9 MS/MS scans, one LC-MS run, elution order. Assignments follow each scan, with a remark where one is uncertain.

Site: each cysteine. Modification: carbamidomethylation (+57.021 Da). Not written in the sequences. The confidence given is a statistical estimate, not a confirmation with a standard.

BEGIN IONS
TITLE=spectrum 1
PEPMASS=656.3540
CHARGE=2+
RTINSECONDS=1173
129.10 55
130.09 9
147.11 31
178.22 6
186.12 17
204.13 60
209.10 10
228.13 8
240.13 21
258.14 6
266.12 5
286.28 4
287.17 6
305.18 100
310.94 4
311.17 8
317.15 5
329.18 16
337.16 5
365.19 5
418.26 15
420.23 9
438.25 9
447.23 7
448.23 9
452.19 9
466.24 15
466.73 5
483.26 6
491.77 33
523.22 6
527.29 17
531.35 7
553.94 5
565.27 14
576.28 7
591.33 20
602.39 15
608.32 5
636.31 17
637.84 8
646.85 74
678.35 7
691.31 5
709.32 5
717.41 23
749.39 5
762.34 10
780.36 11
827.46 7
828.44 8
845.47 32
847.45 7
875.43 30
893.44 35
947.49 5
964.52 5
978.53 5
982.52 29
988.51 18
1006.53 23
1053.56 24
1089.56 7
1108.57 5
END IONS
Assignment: EKAHQDALITGK selected as M+1
Match confidence: 0.99
Chemical formula: C56H95N17O19 | Calculated monoisotopic mass: 1309.6990 Da | Neutral mass: 1310.693 Da (M+1 peak)
Assignments: 129.10 y1-H2O+, 130.09 y1-NH3+, 147.11 y1+, 186.12 y2-H2O+, 204.13 y2+, 209.10 int AH, 240.13 b2-H2O+, 258.14 b2+, 266.12 int HQ, 287.17 y3-H2O+, 305.18 y3+, 311.17 b3-H2O+, 329.18 b3+, 337.16 int AHQ, 418.26 y4+, 438.25 a4+, 447.23 b8++, 448.23 b4-H2O+, 452.19 int AHQD, 466.24 b4+, 491.77 y9++, 527.29 y10++, 531.35 y5+, 576.28 b5-H2O+, 591.33 y11++, 602.39 y6+, 646.85 prec-H2O++, 691.31 b6-H2O+, 709.32 b6+, 717.41 y7+, 762.34 b7-H2O+, 780.36 b7+, 827.46 y8-H2O+, 828.44 y8-NH3+, 845.47 y8+, 875.43 b8-H2O+, 893.44 b8+, 964.52 y9-H2O+, 978.53 a9+, 982.52 y9+, 988.51 b9-H2O+, 1006.53 b9+, 1053.56 y10+, 1089.56 b10-H2O+

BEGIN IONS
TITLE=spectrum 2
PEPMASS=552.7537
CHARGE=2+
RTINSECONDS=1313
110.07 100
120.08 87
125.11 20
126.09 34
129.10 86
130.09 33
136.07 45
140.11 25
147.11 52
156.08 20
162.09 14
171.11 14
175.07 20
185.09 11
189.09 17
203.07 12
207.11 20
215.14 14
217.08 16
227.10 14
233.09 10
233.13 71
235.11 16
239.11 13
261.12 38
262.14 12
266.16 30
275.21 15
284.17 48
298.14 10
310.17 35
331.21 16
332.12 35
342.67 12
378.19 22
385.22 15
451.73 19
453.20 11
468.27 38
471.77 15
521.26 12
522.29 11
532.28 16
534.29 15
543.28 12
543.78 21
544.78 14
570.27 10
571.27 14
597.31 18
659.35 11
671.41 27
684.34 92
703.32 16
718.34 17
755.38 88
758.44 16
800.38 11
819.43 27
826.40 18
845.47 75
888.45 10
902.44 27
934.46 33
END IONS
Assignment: DSFASEHGAR[Dimethyl]
Match confidence: 0.85
Chemical formula: C46H69N15O17 | Calculated monoisotopic mass: 1103.4996 Da | Neutral mass: 1103.493 Da
Assignments: 110.07 imm. H, 120.08 imm. F, 175.07 a2+, 203.07 b2+, 331.21 y3+, 332.12 b3-H2O+, 342.67 y6++, 378.19 y7++, 451.73 y8++, 468.27 y4+, 597.31 y5+, 684.34 y6+, 755.38 y7+, 902.44 y8+

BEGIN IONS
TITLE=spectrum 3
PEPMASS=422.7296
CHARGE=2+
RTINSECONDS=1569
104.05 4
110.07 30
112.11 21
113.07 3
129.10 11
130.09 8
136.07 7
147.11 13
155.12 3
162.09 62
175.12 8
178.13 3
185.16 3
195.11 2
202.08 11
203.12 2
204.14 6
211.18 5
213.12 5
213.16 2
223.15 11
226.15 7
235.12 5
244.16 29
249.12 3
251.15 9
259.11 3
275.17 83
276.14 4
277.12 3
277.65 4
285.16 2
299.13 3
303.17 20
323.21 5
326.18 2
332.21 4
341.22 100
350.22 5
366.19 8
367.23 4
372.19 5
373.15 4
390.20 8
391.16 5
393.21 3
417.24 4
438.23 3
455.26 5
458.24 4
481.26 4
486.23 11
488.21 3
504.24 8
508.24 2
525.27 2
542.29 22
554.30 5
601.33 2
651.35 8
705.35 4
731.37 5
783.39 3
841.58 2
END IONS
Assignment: [Delta:H(2)C(2)]-LYSNPPK
Match confidence: 0.85
Calculated monoisotopic mass: 843.4491 Da | Neutral mass: 843.445 Da
Assignments: 112.11 a1+, 129.10 y1-H2O+, 130.09 y1-NH3+, 136.07 imm. Y, 147.11 y1+, 195.11 int PP, 202.08 int SN, 226.15 y2-H2O+, 244.16 y2+, 275.17 a2+, 285.16 b2-H2O+, 299.13 int SNP, 303.17 b2+, 323.21 y3-H2O+, 341.22 y3+, 372.19 b3-H2O+, 390.20 b3+, 438.23 y4-NH3+, 455.26 y4+, 486.23 b4-H2O+, 504.24 b4+, 525.27 y5-NH3+, 542.29 y5+, 705.35 y6+

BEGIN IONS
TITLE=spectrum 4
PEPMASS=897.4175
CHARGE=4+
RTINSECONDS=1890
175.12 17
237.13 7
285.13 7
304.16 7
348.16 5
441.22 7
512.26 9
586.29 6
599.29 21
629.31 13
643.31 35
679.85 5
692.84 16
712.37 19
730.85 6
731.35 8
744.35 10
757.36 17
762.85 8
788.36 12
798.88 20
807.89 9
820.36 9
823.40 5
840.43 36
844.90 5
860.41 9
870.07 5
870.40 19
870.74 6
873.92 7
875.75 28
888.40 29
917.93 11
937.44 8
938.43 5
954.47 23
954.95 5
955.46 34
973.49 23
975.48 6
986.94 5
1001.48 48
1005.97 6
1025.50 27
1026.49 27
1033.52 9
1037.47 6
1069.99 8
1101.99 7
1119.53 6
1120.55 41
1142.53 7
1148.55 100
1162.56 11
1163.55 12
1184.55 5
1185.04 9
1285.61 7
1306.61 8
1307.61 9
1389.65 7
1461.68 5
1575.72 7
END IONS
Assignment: DREITEGSIFHVETYGLN[Deamidated]AM[Oxidation]GSHANQLSAHER
Match confidence: 0.90
Also possible: DREITEGSIFHVETYGLNAM[Oxidation]GSHAN[Deamidated]QLSAHER [0.10]
Chemical formula: C151H232N46O54S | Calculated monoisotopic mass: 3585.6543 Da | Neutral mass: 3585.641 Da
Assignments, taking the likeliest candidate: 175.12 y1+, 237.13 int HV, 285.13 int FH, 304.16 y2+, 441.22 y3+, 512.26 y4+, 599.29 y5+, 643.31 b11++, 692.84 b12++, 712.37 y6+, 730.85 y14-CH4SO++, 731.35 y14-CH4SO++ isotope, 744.35 b6+, 757.36 b13++, 762.85 y14++, 788.36 y15-CH4SO++, 798.88 b14-H2O++, 807.89 b14++, 820.36 y15++, 823.40 y7-NH3+, 840.43 y7+, 860.41 a8+, 870.40 b8-H2O+, 888.40 b8+, 917.93 b16++, 937.44 y8-NH3+, 954.47 y8+, 954.95 y18-CH4SO++, 973.49 a9+, 986.94 y18++, 1001.48 b9+, 1025.50 y9+, 1037.47 y19++, 1069.99 y20-CH4SO++, 1101.99 y20++, 1120.55 a10+, 1148.55 b10+, 1162.56 y10+, 1285.61 b11+, 1306.61 y12+, 1307.61 y12+ isotope, 1389.65 y13-CH4SO+, 1575.72 y15-CH4SO+

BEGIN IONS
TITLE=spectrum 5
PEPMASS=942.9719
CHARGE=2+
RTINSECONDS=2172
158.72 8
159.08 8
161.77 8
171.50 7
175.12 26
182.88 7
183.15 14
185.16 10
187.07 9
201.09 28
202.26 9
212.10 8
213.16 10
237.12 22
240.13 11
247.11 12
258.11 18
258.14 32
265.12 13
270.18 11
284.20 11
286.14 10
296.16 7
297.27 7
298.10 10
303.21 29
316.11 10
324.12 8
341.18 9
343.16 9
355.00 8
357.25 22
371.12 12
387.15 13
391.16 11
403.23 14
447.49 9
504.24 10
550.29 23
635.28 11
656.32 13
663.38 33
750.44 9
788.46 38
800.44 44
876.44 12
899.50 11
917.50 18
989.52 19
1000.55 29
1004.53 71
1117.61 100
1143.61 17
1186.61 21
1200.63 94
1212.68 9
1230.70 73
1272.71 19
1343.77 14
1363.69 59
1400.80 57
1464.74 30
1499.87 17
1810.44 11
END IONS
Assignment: SGIYTYGE[Methyl]TVHIFVER
Match confidence: 0.90
Chemical formula: C87H129N21O26 | Calculated monoisotopic mass: 1883.9418 Da | Neutral mass: 1883.929 Da
Assignments: 175.12 y1+, 240.13 b3-H2O+, 258.14 b3+, 403.23 y3+, 504.24 b5-H2O+, 550.29 y4+, 663.38 y5+, 800.44 y6+, 899.50 y7+, 1000.55 y8+, 1143.61 y9+, 1200.63 y10+, 1363.69 y11+, 1464.74 y12+

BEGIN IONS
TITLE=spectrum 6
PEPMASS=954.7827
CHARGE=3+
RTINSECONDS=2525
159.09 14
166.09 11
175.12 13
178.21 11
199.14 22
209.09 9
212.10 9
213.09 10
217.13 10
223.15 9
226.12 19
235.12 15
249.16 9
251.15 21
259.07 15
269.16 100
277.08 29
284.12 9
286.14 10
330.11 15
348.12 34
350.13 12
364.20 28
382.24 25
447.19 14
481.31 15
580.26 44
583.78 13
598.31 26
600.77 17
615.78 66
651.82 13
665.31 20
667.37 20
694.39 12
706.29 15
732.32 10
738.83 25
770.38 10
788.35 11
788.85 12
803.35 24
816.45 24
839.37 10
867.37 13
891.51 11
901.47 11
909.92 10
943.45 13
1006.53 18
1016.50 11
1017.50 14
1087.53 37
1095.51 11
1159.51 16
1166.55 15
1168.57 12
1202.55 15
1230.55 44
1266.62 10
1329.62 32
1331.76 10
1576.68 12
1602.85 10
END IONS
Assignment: [Acetyl]-SIHPHPTMSEAVM[Oxidation]EAVADAYGEVIHL
Match confidence: 0.50
Neutral mass: 2861.326 Da
Assignments: 235.12 int HP, 251.15 y2-H2O+, 259.07 int M[Oxidation]E-H2O, 269.16 y2+, 277.08 int M[Oxidation]E, 286.14 int VAD, 330.11 int MSE-H2O, 348.12 int MSE, 350.13 int DAY, 382.24 y3+, 447.19 int EAVM[Oxidation], 481.31 y4+, 580.26 b10++, 615.78 b11++, 665.31 b12++, 667.37 y6+, 738.83 b13++, 803.35 b14++, 901.47 y8+, 1016.50 y9+, 1087.53 y10+, 1159.51 b10+, 1202.55 a11+, 1230.55 b11+, 1329.62 b12+

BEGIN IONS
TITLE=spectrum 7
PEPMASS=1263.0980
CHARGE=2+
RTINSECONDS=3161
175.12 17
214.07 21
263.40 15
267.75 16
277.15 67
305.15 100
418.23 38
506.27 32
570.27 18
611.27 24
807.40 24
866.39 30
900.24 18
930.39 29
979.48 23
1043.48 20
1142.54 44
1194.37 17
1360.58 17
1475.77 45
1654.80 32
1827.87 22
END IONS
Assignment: [Acetyl]-VYIFGNAGLNEVYISSADFM[Oxidation]TR
Match confidence: 0.40
Neutral mass: 2524.181 Da
Assignments: 175.12 y1+, 277.15 a2+, 305.15 b2+, 418.23 b3+, 506.27 y4-CH4SO+, 570.27 y4+, 807.40 b7+, 866.39 y8-CH4SO+, 930.39 y8+, 979.48 y9-CH4SO+, 1043.48 y9+, 1142.54 y10-CH4SO+, 1654.80 y15-CH4SO+

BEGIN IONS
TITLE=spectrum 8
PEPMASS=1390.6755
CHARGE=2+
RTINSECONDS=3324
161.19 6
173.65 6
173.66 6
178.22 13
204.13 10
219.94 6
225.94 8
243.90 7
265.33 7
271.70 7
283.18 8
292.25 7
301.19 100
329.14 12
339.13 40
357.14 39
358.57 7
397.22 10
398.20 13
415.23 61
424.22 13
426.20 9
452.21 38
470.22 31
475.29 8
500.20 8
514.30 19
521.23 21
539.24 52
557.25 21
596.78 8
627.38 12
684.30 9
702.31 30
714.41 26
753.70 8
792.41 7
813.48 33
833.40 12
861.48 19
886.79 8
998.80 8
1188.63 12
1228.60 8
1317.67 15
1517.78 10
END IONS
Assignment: TN[Ammonia-loss]GTISYLSDDLSIENNVFSLVNPGK
Match confidence: 0.70
Neutral mass: 2779.336 Da
Assignments: 204.13 y2+, 283.18 y3-H2O+, 301.19 y3+, 329.14 a4+, 339.13 b4-H2O+, 357.14 b4+, 397.22 y4-H2O+, 398.20 y4-NH3+, 415.23 y4+, 452.21 b5-H2O+, 470.22 b5+, 514.30 y5+, 539.24 b6-H2O+, 557.25 b6+, 627.38 y6+, 702.31 b7-H2O+, 714.41 y7+, 833.40 b8+, 861.48 y8+, 1188.63 y11+, 1317.67 y12+, 1517.78 y14+

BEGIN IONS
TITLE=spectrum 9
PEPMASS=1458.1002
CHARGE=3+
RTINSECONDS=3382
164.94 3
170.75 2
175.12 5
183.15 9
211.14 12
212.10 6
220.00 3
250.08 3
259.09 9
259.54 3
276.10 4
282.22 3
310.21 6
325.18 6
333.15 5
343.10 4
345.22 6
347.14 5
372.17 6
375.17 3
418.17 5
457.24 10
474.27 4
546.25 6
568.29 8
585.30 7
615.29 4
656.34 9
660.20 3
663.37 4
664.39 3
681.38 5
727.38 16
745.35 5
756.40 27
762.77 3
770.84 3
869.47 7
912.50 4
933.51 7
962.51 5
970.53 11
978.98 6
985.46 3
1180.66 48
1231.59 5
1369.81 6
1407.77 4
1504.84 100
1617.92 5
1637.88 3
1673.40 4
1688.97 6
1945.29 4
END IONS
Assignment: EEIPLVM[Oxidation]QAAPADVYAQIEKDLIEAIPNLPITLPANELGR selected as M+1
Match confidence: 0.55
Also possible: EEIPLVM[Oxidation]QAAPADVYAQ[Deamidated]IEKDLIEAIPNLPITLPANELGR [0.30]
Neutral mass: 4371.279 Da (M+1 peak)
Assignments, taking the likeliest candidate: 175.12 y1+, 183.15 int IP-CO, 211.14 int IP, 212.10 int PN, 259.09 b2+, 276.10 int M[Oxidation]Q, 310.21 int PLV, 325.18 int IPN, 345.22 y3+, 347.14 int M[Oxidation]QA, 372.17 b3+, 375.17 int VM[Oxidation]Q, 418.17 int M[Oxidation]QAA, 457.24 int PLVM[Oxidation], 474.27 y4+, 546.25 int PADVY, 585.30 int PLVM[Oxidation]Q, 656.34 int PLVM[Oxidation]QA, 663.37 b6-H2O+, 681.38 b6+, 756.40 y7+, 869.47 y8+, 970.53 y9+, 1180.66 y11+, 1407.77 y13+, 1504.84 y14+, 1617.92 y15+, 1688.97 y16+

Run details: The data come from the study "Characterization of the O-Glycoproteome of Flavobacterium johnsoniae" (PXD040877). Organism of origin: Flavobacterium johnsoniae UW101. Cleavage enzyme: trypsin. The mass spectrometer used for acquisition was Orbitrap Fusion Lumos.